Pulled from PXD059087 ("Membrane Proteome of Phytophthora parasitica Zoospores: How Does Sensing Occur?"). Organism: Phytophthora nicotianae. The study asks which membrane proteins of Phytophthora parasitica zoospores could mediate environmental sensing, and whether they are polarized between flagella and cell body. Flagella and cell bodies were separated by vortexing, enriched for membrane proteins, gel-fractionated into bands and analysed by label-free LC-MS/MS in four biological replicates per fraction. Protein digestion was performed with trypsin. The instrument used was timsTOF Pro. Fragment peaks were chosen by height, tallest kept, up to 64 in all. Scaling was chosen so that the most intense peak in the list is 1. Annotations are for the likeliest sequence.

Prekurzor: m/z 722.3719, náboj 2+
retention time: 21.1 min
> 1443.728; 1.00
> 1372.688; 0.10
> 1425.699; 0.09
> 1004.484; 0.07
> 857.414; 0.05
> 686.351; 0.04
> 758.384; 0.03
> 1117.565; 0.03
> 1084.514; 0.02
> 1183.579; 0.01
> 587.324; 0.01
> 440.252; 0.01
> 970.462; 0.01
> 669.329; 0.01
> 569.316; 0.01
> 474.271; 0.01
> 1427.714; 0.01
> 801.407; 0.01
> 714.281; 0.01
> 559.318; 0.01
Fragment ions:
474.271: y4
686.351: y6 +PD
857.414: y8 +GN
1004.484: y9 +F
1117.565: y10 +L
1372.688: y13 +PGT
440.252: b5
587.324: b6 +F
758.384: b8 +GN
970.462: b10 +PD
1084.514: b11 +N
1183.579: b12 +V
669.329: y6-NH3
569.316: b6-H2O
1443.728: precursor
Call: APGTLFGNPDNVNK (prob. 0.99)
Mods: none | Formula: C63H98N18O21 | Monoisotopic mass: 1442.7154 Da | Matched intensity: 91% | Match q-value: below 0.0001 | Observed mass: 1442.729 Da | Order taken from the database: P2-T4, G7-N8, P9-D10, N13-K14